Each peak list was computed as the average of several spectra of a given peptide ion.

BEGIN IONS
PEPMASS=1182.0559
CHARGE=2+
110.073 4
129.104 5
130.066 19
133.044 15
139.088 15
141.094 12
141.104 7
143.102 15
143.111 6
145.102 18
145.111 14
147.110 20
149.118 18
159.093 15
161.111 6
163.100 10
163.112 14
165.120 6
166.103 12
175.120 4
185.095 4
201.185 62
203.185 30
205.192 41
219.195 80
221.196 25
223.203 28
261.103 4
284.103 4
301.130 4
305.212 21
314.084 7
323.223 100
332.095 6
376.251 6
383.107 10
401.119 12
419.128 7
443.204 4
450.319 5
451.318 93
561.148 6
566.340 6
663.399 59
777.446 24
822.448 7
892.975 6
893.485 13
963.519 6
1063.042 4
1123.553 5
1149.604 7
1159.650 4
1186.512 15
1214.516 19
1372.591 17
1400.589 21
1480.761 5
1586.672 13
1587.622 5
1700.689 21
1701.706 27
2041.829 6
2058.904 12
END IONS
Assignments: 133.044 imm(C(cam)), 159.093 imm(W), 305.212 whole tag, 451.318 y(1), 566.340 y(2), 663.399 y(3), 777.446 y(4), 963.519 y(5), 1149.604 y(6), 1186.512 a(8), 1214.516 b(8), 1372.591 a(9), 1400.589 b(9), 1480.761 y(9), 1586.672 b(10), 1700.689 b(11), 1701.706 b(11) isotope
First choice: [+304.2054]-C[+39.9949]STSC[+57.0215]PSFWWNPDK[+304.2054]
Confidence: very high, 99%
Modifications: an iTRAQ 8-plex tag on the N-terminus, cyclised carbamidomethylation on C1, carbamidomethylation on C5 and an iTRAQ 8-plex tag on K14; Bonds covered: 7 of 13; Protein match: Succinate dehydrogenase iron-sulfur subunit (sdhB, P07014); Order not shown by the fragments: C1-C5, P6-F8

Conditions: Sample organism: Escherichia coli. The method of fragmentation was HCD.